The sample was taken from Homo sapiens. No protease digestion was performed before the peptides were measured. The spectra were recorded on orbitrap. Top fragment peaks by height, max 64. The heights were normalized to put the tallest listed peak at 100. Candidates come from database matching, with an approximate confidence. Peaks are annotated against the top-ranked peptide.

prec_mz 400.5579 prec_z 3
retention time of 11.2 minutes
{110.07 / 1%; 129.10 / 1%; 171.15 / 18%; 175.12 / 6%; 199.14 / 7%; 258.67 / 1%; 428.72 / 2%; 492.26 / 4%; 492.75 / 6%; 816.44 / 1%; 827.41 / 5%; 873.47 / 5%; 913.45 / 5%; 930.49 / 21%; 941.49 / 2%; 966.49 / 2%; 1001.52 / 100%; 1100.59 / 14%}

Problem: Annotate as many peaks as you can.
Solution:
y11	1001.52
y10	930.49
a2	171.15
y12	1100.59
b2	199.14
y11-NH3++	492.75
y1	175.12
y9	873.47
y11-H2O++	492.26
y9-NH3++	428.72
y8	816.44
y4++	258.67

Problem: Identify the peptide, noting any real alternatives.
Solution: VVAGGGGGEGRKR (secure)

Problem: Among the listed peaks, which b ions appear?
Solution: b2.

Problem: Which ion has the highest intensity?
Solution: m/z 1001.52 is assigned as y11, that is, the last 11 residues (AGGGGGEGRKR), charge 1+.

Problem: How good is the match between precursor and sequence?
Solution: The expected m/z is 400.5583, making the error -1.0 ppm.

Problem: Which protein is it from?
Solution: La-related protein 1 (LARP1, Q6PKG0), residues 1041 to 1053.